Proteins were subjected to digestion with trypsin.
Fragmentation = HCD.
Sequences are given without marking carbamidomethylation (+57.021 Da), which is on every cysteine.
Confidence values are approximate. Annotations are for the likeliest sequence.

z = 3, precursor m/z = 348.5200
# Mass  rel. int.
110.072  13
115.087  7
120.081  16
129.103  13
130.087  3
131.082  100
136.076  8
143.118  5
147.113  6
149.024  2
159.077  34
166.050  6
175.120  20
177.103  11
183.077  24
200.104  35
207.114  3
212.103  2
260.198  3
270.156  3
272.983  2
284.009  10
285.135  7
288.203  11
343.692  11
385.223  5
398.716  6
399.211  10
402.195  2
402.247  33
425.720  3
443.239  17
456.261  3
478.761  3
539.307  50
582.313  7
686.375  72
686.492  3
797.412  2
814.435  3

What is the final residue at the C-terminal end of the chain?
R, arginine.

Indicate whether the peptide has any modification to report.
Nope.

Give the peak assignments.
175.120 (y(1)+), 288.203 (y(2)+), 402.247 (y(3)+), 539.307 (y(4)+), 270.156 (y(4)++), 686.375 (y(5)+), 343.692 (y(5)++), 814.435 (y(6)+), 443.239 (y(7)++), 478.761 (y(8)++), 159.077 (b(2)+), 385.223 (y(3)-NH3+), 797.412 (y(6)-NH3+), 399.211 (y(6)-NH3++), 212.103 (b(3)-H2O+), 131.082 (a(2)+), 200.104 (internal AQ), 285.135 (internal FH), 110.072 (imm H), 120.081 (imm F)

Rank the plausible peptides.
SAAQFHNLR
Reliability: very high, 99%

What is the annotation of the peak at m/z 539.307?
m/z: 539.307 | Ion: y(4)+ | Description: the last 4 residues (HNLR), charge 1+

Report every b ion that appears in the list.
b2.